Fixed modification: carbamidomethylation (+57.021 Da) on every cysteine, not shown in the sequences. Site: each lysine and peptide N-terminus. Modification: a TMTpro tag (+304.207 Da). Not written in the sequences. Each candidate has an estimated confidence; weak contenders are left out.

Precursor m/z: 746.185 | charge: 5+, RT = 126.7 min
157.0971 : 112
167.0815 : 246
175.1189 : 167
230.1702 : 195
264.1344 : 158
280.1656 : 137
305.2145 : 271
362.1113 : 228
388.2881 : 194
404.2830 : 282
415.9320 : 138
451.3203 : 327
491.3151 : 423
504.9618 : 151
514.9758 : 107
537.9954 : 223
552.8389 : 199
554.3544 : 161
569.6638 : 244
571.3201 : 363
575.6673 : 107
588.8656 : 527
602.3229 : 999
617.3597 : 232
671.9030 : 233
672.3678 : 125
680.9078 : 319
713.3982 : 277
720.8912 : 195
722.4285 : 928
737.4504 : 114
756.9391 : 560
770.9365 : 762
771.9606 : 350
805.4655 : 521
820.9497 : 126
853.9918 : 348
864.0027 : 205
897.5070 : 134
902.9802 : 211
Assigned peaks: 175.1189 y1, 571.3201 y5, 672.3678 y6, 552.8389 y7++, 617.3597 y8++, 722.4285 y10++, 902.9802 y13++, 602.3229 y13+++, 404.2830 b1, 491.3151 b2, 554.3544 b5++, 756.9391 y11-H3PO4++, 805.4655 y12-H3PO4++, 853.9918 y13-H3PO4++, 897.5070 y14-H3PO4++, 588.8656 b6-H3PO4++, 680.9078 b8-H3PO4++, 720.8912 b8-H2O++, 737.4504 b9-H3PO4++, 820.9497 b10-H3PO4++, 362.1113 PPS(ph) internal, 305.2145 whole tag
Candidate peptides:
* VSPSKS(ph)PSLS(ph)PSPPS(ph)PLEKTPLGER (0.75)
* VSPSKS(ph)PSLSPS(ph)PPS(ph)PLEKTPLGER (0.15)
* VSPSKS(ph)PS(ph)LSPSPPS(ph)PLEKTPLGER (0.05)
Protein: Microtubule-associated protein 1B (MAP1B, P46821); Position in protein: 1251-1275; Protein's organism: Homo sapiens; Measured neutral mass: 3725.889 Da

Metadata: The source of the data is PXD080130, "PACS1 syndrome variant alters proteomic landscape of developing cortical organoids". Sample: Homo sapiens. For digestion, trypsin was used. The peptide ions were fragmented by HCD; the mass spectrometer was Orbitrap Fusion Lumos.